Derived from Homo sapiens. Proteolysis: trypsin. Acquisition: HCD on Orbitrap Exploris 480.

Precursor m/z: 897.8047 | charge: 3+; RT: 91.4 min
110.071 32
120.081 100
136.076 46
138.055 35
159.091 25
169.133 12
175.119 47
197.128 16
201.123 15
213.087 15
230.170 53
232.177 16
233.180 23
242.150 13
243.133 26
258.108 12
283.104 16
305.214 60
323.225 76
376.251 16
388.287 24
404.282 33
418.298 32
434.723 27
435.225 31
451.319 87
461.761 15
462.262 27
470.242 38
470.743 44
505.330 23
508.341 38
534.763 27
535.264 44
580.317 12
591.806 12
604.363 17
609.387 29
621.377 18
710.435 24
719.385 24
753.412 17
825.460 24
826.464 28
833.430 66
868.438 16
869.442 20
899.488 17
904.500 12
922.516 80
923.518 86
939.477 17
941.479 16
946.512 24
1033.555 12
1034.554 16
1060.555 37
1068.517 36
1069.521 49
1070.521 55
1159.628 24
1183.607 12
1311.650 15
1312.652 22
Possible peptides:
1) [+304.2071]-VTTM[+15.9949]DAELEFAIQPN[+0.9840]TTGK[+304.2071] (prob. 0.99)
Mods: a TMTpro tag on the N-terminus, oxidation on M4, deamidation on N15 and a TMTpro tag on K19
Error: -1.8 ppm
Explained intensity: 36%
Cleavages seen: 12 of 18
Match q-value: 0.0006
Order not shown by the fragments: T3-M4, L8-Q13
Annotation:
| m/z | ion |
|---|---|
| 120.081 | immonium F |
| 305.214 | whole tag |
| 404.282 | b1 |
| 451.319 | y1 |
| 461.761 | y6++ |
| 505.330 | b2 |
| 508.341 | y2 |
| 609.387 | y3 |
| 710.435 | y4 |
| 753.412 | b4 |
| 825.460 | y5 |
| 868.438 | b5 |
| 904.500 | y6-H2O |
| 922.516 | y6 |
| 923.518 | y6 iso1 |
| 939.477 | b6 |
| 1033.555 | y7-NH3 |
| 1068.517 | b7 |